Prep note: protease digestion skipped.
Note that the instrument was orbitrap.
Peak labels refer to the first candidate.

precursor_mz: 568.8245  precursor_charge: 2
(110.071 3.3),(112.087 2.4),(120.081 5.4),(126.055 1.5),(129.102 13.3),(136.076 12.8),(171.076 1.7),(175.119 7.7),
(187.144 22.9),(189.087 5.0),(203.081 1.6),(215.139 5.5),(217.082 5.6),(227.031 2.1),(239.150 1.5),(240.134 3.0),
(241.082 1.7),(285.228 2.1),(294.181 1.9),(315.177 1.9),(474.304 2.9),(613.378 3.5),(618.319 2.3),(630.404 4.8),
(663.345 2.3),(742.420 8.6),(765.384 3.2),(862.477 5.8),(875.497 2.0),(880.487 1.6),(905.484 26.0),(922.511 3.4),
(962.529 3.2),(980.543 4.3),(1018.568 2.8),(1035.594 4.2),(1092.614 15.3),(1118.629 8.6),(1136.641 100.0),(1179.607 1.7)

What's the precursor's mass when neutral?
1135.634 Da, the result of (m/z minus 1.00728) times 2.

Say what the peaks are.
- 175.119: y1 +R
- 474.304: y4 +IVS
- 630.404: y5 +R
- 922.511: y7 +YE
- 1035.594: y8 +L
- 215.139: b2 +TL
- 663.345: b5 +YER
- 875.497: b7 +IV
- 962.529: b8 +S
- 613.378: y5-17
- 742.420: y6-17
- 905.484: y7-17
- 1018.568: y8-17
- 187.144: a2
- 1136.641: precursor
- 112.087: imm(R-17)
- 136.076: imm(Y)

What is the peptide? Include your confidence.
{"TLYERIVSR": 0.99}

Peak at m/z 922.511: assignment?
The ion at m/z 922.511 is y7, corresponding to the last 7 residues (YERIVSR), charge 1+.